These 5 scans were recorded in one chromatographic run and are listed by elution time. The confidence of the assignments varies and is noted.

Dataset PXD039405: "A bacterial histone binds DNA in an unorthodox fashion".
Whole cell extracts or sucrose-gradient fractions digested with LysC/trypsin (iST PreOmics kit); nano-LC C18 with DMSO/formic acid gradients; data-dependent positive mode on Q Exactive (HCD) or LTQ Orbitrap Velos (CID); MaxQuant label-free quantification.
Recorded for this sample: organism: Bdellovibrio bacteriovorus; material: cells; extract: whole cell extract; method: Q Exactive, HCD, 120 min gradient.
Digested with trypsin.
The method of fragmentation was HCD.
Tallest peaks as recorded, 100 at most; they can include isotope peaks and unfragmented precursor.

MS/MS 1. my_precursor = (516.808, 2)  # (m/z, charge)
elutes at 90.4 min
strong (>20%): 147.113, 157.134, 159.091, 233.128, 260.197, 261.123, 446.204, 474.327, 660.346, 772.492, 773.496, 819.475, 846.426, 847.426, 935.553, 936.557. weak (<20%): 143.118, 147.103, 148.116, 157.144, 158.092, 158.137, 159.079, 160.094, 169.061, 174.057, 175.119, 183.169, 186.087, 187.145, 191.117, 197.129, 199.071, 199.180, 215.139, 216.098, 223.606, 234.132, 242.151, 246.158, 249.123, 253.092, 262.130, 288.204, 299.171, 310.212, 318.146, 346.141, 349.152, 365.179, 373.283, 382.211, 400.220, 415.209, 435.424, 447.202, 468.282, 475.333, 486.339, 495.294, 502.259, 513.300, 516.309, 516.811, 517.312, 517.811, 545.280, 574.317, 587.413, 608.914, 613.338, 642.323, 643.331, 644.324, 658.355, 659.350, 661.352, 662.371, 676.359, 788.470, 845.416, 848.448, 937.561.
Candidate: PYGQITLLK
ID confidence: near certain
Labelled peaks: 147.113 (y1), 148.116 (y1 isotope), 158.092 (GQ-28 internal), 186.087 (GQ internal), 187.145 (IT-28 internal), 197.129 (IT-18 internal), 215.139 (IT internal), 233.128 (a2), 234.132 (a2 isotope), 242.151 (QI internal), 260.197 (y2), 261.123 (b2), 262.130 (b2 isotope), 299.171 (GQI internal), 318.146 (b3), 349.152 (YGQ internal), 373.283 (y3), 400.220 (GQIT internal), 446.204 (b4), 468.282 (y8(2+)), 474.327 (y4), 475.333 (y4 isotope), 516.811 (precursor(2+)), 517.312 (precursor(2+) isotope), 517.811 (precursor(2+) 2nd isotope), 587.413 (y5), 642.323 (b6-18), 643.331 (b6-18 isotope), 772.492 (y7), 773.496 (y7 isotope), 935.553 (y8), 936.557 (y8 isotope), 937.561 (y8 2nd isotope)

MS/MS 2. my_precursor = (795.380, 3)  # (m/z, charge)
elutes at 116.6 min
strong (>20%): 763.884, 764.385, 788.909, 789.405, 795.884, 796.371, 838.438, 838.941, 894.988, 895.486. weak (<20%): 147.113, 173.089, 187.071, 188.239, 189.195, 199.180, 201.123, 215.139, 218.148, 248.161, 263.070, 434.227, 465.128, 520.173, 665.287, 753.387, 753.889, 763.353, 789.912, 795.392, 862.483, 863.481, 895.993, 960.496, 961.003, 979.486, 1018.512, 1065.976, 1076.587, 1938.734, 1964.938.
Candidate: SDM[Oxidation]DMIVAGTRN[Deamidated]GLLMVEGETK
ID confidence: likely
Labelled peaks: 147.113 (y1), 248.161 (y2), 434.227 (y4), 465.128 (b4), 753.387 (y14(2+)), 753.889 (y14(2+) isotope), 788.909 (y15(2+)), 789.405 (y15(2+) isotope), 789.912 (y15(2+) 2nd isotope), 838.438 (y16(2+)), 838.941 (y16(2+) isotope), 894.988 (y17(2+)), 895.486 (y17(2+) isotope), 895.993 (y17(2+) 2nd isotope), 960.496 (y18(2+)), 961.003 (y18(2+) isotope), 1076.587 (y10)

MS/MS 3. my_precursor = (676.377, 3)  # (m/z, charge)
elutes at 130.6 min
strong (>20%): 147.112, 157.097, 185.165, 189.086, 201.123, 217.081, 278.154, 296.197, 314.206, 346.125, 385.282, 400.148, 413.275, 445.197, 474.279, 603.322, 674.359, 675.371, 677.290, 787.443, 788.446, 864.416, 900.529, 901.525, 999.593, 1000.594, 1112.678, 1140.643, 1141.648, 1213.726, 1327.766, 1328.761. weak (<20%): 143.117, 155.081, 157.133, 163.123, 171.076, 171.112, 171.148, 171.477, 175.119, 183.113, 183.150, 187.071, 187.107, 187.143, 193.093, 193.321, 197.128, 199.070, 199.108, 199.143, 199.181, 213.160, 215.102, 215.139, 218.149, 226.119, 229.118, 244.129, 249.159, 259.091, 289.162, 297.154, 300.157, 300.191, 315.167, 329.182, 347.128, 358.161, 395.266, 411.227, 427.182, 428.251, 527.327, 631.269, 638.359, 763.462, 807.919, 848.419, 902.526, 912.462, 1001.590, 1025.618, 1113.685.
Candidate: GVSEEVVNTLVLLAEK[Carbamidomethyl]NR
ID confidence: very likely
Labelled peaks: 157.097 (b2), 171.148 (VV-28 internal), 175.119 (y1), 185.165 (LV-28 internal), 187.107 (VS internal), 187.143 (TL-28 internal), 189.086 (SE-28 internal), 197.128 (TL-18 internal), 199.070 (SE-18 internal), 199.143 (VV internal), 201.123 (EV-28 internal), 213.160 (LV internal), 215.139 (TL internal), 217.081 (SE internal), 226.119 (b3-18), 229.118 (EV internal), 244.129 (b3), 259.091 (EE internal), 289.162 (y2), 296.197 (TLV-18 internal), 297.154 (EK[Carbamidomethyl]-18 internal), 314.206 (TLV internal), 315.167 (EK[Carbamidomethyl] internal), 329.182 (NTL internal), 346.125 (SEE internal), 347.128 (SEE internal isotope), 358.161 (EEV internal), 428.251 (VNTL internal), 474.279 (y3), 603.322 (y4), 674.359 (y5), 763.462 (y13(2+)), 787.443 (y6), 788.446 (y6 isotope), 900.529 (y7), 901.525 (y7 isotope), 902.526 (y7 2nd isotope), 999.593 (y8), 1000.594 (y8 isotope), 1001.590 (y8 2nd isotope), 1112.678 (y9), 1113.685 (y9 isotope), 1213.726 (y10), 1327.766 (y11), 1328.761 (y11 isotope)

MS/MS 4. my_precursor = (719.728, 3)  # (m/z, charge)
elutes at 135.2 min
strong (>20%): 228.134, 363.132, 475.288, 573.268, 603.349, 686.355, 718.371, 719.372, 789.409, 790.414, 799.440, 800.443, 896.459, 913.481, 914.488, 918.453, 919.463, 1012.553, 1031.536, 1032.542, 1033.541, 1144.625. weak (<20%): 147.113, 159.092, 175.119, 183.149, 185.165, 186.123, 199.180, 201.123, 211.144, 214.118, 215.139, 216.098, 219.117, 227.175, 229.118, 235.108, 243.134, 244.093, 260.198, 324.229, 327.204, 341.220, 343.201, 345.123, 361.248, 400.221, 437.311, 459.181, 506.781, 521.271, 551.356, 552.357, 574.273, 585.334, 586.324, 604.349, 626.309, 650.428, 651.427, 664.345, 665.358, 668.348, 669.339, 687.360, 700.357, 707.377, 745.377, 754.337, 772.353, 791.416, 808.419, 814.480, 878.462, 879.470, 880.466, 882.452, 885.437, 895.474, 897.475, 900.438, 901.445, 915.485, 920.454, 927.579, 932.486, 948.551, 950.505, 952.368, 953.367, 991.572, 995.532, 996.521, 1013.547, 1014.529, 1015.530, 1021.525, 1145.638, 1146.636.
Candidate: NTM[Oxidation]PILINVLLEADQNTLK selected as M+1
ID confidence: near certain
Labelled peaks: 147.113 (y1), 183.149 (PI-28 internal), 186.123 (NV-28 internal), 199.180 (IL-28 internal), 211.144 (PI internal), 214.118 (NV internal), 215.139 (TL internal), 216.098 (b2), 227.175 (IL internal), 228.134 (IN internal), 243.134 (LE internal), 244.093 (DQ internal), 260.198 (y2), 324.229 (PIL internal), 327.204 (INV internal), 341.220 (LIN internal), 345.123 (b3-18), 361.248 (y3), 363.132 (b3), 437.311 (PILI internal), 459.181 (DQNT internal), 475.288 (y4), 551.356 (PILIN internal), 552.357 (PILIN internal isotope), 573.268 (b5), 574.273 (b5 isotope), 585.334 (y5-18), 586.324 (y5-17), 603.349 (y5), 604.349 (y5 isotope), 650.428 (PILINV internal), 651.427 (PILINV internal isotope), 668.348 (b6-18), 686.355 (b6), 687.360 (b6 isotope), 700.357 (y6-18), 789.409 (y7), 790.414 (y7 isotope), 791.416 (y7 2nd isotope), 799.440 (b7), 800.443 (b7 isotope), 895.474 (b8-18), 896.459 (b8-17), 900.438 (y8-18), 901.445 (y8-18 isotope), 913.481 (b8), 914.488 (b8 isotope), 915.485 (b8 2nd isotope), 918.453 (y8), 919.463 (y8 isotope), 948.551 (b9-64), 995.532 (b9-17), 1012.553 (b9), 1013.547 (b9 isotope), 1031.536 (y9), 1032.542 (y9 isotope), 1033.541 (y9 2nd isotope), 1144.625 (y10)

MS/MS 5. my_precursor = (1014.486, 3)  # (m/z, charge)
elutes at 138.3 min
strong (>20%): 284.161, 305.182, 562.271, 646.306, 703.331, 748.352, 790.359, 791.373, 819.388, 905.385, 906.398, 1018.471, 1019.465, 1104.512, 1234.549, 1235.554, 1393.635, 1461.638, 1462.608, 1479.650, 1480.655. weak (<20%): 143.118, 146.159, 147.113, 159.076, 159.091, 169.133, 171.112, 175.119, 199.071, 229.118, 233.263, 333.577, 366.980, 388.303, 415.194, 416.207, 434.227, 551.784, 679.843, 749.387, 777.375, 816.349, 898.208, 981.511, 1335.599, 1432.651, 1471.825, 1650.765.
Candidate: SPVMFW[Oxidation]AGLDGTLGISGTSELDSGPDESAK selected as M+1
ID confidence: very likely
Labelled peaks: 143.118 (GL-28 internal), 147.113 (y1), 159.076 (GT internal), 159.091 (imm. W), 171.112 (GL internal), 229.118 (LD internal), 284.161 (b3), 305.182 (y3), 434.227 (y4), 562.271 (b5), 646.306 (y6), 703.331 (y7), 748.352 (PVMFW[Oxidation]A internal), 790.359 (y8), 905.385 (y9), 1018.471 (y10), 1234.549 (y12), 1235.554 (y12 isotope), 1335.599 (y13), 1461.638 (y15-18), 1462.608 (y15-17), 1479.650 (y15), 1480.655 (y15 isotope)